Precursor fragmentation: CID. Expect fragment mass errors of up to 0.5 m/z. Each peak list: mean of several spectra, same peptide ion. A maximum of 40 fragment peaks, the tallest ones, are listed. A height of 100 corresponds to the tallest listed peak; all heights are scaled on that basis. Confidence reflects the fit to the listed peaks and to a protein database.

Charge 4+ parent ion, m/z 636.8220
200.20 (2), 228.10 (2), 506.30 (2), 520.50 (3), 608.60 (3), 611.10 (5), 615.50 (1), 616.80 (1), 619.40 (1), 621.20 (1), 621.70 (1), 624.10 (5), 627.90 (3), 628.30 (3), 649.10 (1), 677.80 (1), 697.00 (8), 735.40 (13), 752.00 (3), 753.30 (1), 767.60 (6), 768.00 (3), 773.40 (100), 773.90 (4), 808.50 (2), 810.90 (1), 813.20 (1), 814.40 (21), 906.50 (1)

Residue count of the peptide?
Length: 22 residues.

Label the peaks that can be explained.
520.50	y(9)++
611.10	y(15)+++
697.00	y(18)+++ +GSL
735.40	y(19)+++ +D
773.40	y(20)+++ +N
200.20	a(2)

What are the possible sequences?
NLNDGSLFERPFDLLHAVPSM(ox)R
Confidence: 99%

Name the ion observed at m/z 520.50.
m/z 520.50 is due to y(9)++, that is, the last 9 residues (LLHAVPSMR), charge 2+.

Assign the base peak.
Identity of m/z 773.40: y(20)+++ - the last 20 residues (NDGSLFERPFDLLHAVPSMR), charge 3+.